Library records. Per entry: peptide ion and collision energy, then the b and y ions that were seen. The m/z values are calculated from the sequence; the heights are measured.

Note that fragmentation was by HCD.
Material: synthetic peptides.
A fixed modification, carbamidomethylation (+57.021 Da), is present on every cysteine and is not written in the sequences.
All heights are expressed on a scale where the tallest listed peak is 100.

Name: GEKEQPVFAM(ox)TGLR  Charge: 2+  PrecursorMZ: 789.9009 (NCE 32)
175.1190; I=4 "y(1)" / 187.0713; I=3 "b(2)" / 288.2030; I=1 "y(2)" / 315.1663; I=10 "b(3)" / 345.2245; I=3 "y(3)" /
406.2102; I=1 "y(7)^2" / 444.2089; I=31 "b(4)" / 446.2722; I=4 "y(4)" / 504.2708; I=2 "y(9)^2" / 572.2675; I=32 "b(5)" /
593.3076; I=4 "y(5)" / 664.3447; I=9 "y(6)" / 669.3203; I=2 "b(6)" / 696.8688; I=16 "y(12)^2" / 761.3901; I=1 "y(13)^2" /
768.3887; I=4 "b(7)" / 811.4131; I=15 "y(7)" / 910.4815; I=7 "y(8)" / 915.4570; I=3 "b(8)" / 986.4942; I=1 "b(9)" /
1007.5342; I=100 "y(9)" / 1135.5929; I=20 "y(10)" / 1264.6354; I=15 "y(11)" / 1392.7303; I=1 "y(12)"

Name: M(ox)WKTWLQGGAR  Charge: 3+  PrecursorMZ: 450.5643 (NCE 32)
152.0924; I=2 "y(3)^2" / 175.1190; I=30 "y(1)" / 180.6031; I=3 "y(4)^2" / 244.6324; I=1 "y(5)^2" / 246.1561; I=2 "y(2)" /
303.1775; I=11 "y(3)" / 334.1220; I=6 "b(2)" / 360.1990; I=100 "y(4)" / 375.1756; I=3 "b(5)^2" / 444.7379; I=1 "y(8)^2" /
462.2169; I=3 "b(3)" / 488.2576; I=78 "y(5)" / 508.7854; I=7 "y(9)^2" / 563.2646; I=5 "b(4)" / 601.3416; I=16 "y(6)" /
749.3439; I=12 "b(5)" / 787.4210; I=7 "y(7)" / 862.4280; I=3 "b(6)" / 888.4686; I=8 "y(8)"

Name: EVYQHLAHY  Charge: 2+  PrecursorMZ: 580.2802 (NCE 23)
182.0812; I=8 "y(1)" / 229.1183; I=35 "b(2)" / 319.1401; I=31 "y(2)" / 320.6637; I=2 "y(5)^2" / 384.6930; I=3 "y(6)^2" /
390.1772; I=22 "y(3)" / 392.1816; I=8 "b(3)" / 466.2247; I=100 "y(7)^2" / 489.7432; I=94 "b(8)^2" / 503.2613; I=23 "y(4)" /
515.7589; I=19 "y(8)^2" / 520.2402; I=7 "b(4)" / 640.3202; I=52 "y(5)" / 657.2991; I=10 "b(5)" / 768.3787; I=27 "y(6)" /
770.3832; I=12 "b(6)" / 841.4203; I=29 "b(7)" / 931.4421; I=72 "y(7)" / 978.4792; I=6 "b(8)" / 1030.5105; I=2 "y(8)"

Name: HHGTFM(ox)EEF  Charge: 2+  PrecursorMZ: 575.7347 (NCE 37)
166.0863; I=80 "y(1)" / 217.1008; I=3 "b(4)^2" / 275.1251; I=100 "b(2)" / 290.6350; I=17 "b(5)^2" / 332.1466; I=24 "b(3)" /
364.1527; I=52 "b(6)^2" / 428.6740; I=10 "b(7)^2" / 433.1942; I=22 "b(4)" / 507.2053; I=1 "y(8)^2" / 580.2626; I=93 "b(5)" /
727.2980; I=35 "b(6)" / 856.3406; I=20 "b(7)" / 985.3832; I=3 "b(8)"

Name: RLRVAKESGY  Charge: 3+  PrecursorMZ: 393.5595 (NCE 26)
182.0812; I=48 "y(1)" / 239.1026; I=13 "y(2)" / 362.7507; I=6 "b(6)^2" / 427.2720; I=19 "b(7)^2" / 470.7880; I=20 "b(8)^2" /
499.2987; I=100 "b(9)^2" / 511.7851; I=3 "y(9)^2"

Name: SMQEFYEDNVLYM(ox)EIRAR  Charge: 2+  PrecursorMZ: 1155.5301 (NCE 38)
175.1190; I=93 "y(1)" / 219.0798; I=46 "b(2)" / 246.1561; I=49 "y(2)" / 347.1384; I=100 "b(3)" / 402.2572; I=11 "y(3)" /
476.1810; I=97 "b(4)" / 515.3412; I=54 "y(4)" / 623.2494; I=30 "b(5)" / 640.8427; I=42 "y(10)^2" / 644.3839; I=26 "y(5)" /
786.3127; I=10 "b(6)"

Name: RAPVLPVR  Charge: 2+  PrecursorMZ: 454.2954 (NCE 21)
175.1190; I=98 "y(1)" / 228.1455; I=16 "b(2)" / 317.7054; I=22 "b(6)^2" / 340.7263; I=24 "y(6)^2" / 371.2401; I=12 "y(3)" /
537.3508; I=46 "b(5)" / 680.4454; I=38 "y(6)" / 733.4719; I=100 "b(7)" / 751.4825; I=67 "y(7)"

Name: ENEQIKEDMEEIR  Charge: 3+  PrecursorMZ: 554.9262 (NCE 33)
175.1190; I=41 "y(1)" / 244.0928; I=14 "b(2)" / 288.2030; I=71 "y(2)" / 339.1680; I=3 "y(5)^2" / 417.2456; I=52 "y(3)" /
525.2502; I=74 "y(8)^2" / 546.2882; I=100 "y(4)" / 581.7922; I=24 "y(9)^2" / 645.8215; I=8 "y(10)^2" / 677.3287; I=52 "y(5)" /
710.3428; I=20 "y(11)^2" / 767.3643; I=12 "y(12)^2" / 792.3557; I=47 "y(6)" / 921.3982; I=65 "y(7)" / 986.4425; I=3 "b(8)" /
1049.4932; I=18 "y(8)" / 1162.5773; I=6 "y(9)"

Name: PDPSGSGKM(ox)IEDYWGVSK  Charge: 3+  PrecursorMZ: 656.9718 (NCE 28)
147.1128; I=6 "y(1)" / 213.0870; I=42 "b(2)" / 234.1448; I=12 "y(2)" / 310.1397; I=1 "b(3)" / 333.2133; I=2 "y(3)" /
390.2347; I=6 "y(4)" / 493.7342; I=1 "b(10)^2" / 541.2253; I=1 "b(6)" / 576.3140; I=5 "y(5)" / 615.7690; I=1 "b(12)^2" /
622.2868; I=3 "y(10)^2" / 686.3343; I=1 "y(11)^2" / 714.8450; I=4 "y(12)^2" / 726.3417; I=4 "b(8)" / 739.3774; I=6 "y(6)" /
758.3610; I=3 "y(13)^2" / 786.8718; I=15 "y(14)^2" / 830.3878; I=21 "y(15)^2" / 854.4043; I=9 "y(7)" / 878.9142; I=100 "y(16)^2" /
936.4276; I=15 "y(17)^2" / 983.4469; I=8 "y(8)" / 1096.5310; I=5 "y(9)" / 1243.5664; I=1 "y(10)"

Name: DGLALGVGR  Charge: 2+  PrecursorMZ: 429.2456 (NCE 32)
173.0557; I=10 "b(2)" / 175.1190; I=8 "y(1)" / 232.1404; I=7 "y(2)" / 251.1608; I=1 "y(5)^2" / 286.1397; I=48 "b(3)" /
286.6794; I=1 "y(6)^2" / 331.2088; I=6 "y(3)" / 357.1768; I=14 "b(4)" / 388.2303; I=83 "y(4)" / 470.2609; I=1 "b(5)" /
501.3144; I=73 "y(5)" / 527.2824; I=1 "b(6)" / 572.3515; I=100 "y(6)" / 685.4355; I=3 "y(7)" / 742.4570; I=1 "y(8)"

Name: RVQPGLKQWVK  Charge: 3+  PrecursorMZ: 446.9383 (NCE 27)
147.1128; I=100 "y(1)" / 246.1812; I=15 "y(2)" / 384.2354; I=97 "b(3)" / 454.2773; I=26 "b(8)^2" / 478.2898; I=29 "y(8)^2" /
538.3096; I=60 "b(5)" / 542.3191; I=24 "y(9)^2" / 547.3169; I=45 "b(9)^2" / 560.3191; I=29 "y(4)" / 596.8511; I=29 "b(10)^2" /
651.3937; I=67 "b(6)" / 688.4141; I=32 "y(5)"

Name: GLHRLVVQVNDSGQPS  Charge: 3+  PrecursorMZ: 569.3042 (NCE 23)
106.0499; I=3 "y(1)" / 171.1128; I=1 "b(2)" / 203.1026; I=100 "y(2)" / 308.1717; I=1 "b(3)" / 338.7163; I=1 "b(6)^2" /
388.2505; I=1 "b(7)^2" / 452.2798; I=3 "b(8)^2" / 464.2728; I=8 "b(4)" / 501.8140; I=3 "b(9)^2" / 558.8354; I=3 "b(10)^2" /
577.3569; I=1 "b(5)" / 616.3489; I=8 "b(11)^2" / 659.8649; I=9 "b(12)^2" / 676.4253; I=4 "b(6)" / 688.3757; I=8 "b(13)^2" /
752.4050; I=78 "b(14)^2" / 775.4937; I=6 "b(7)" / 800.9313; I=2 "b(15)^2" / 903.5523; I=2 "b(8)" / 1002.6207; I=4 "b(9)" /
1116.6637; I=1 "b(10)" / 1231.6906; I=1 "b(11)" / 1375.7440; I=1 "b(13)"

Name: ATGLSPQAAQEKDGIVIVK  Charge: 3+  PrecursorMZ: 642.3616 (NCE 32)
147.1128; I=18 "y(1)" / 173.0921; I=28 "b(2)" / 230.1135; I=8 "b(3)" / 246.1812; I=21 "y(2)" / 343.1976; I=5 "b(4)" /
359.2653; I=12 "y(3)" / 430.2296; I=4 "b(5)" / 458.3337; I=6 "y(4)" / 600.3533; I=3 "y(11)^2" / 628.4392; I=9 "y(6)" /
635.8719; I=11 "y(12)^2" / 699.9012; I=7 "y(13)^2" / 734.3755; I=4 "b(15)^2" / 743.4662; I=6 "y(7)" / 748.4276; I=100 "y(14)^2" /
791.9436; I=55 "y(15)^2" / 848.4856; I=7 "y(16)^2" / 871.5612; I=5 "y(8)" / 876.9963; I=34 "y(17)^2" / 927.5202; I=2 "y(18)^2" /
1000.6037; I=4 "y(9)" / 1128.6624; I=8 "y(10)" / 1199.6995; I=8 "y(11)" / 1270.7366; I=7 "y(12)"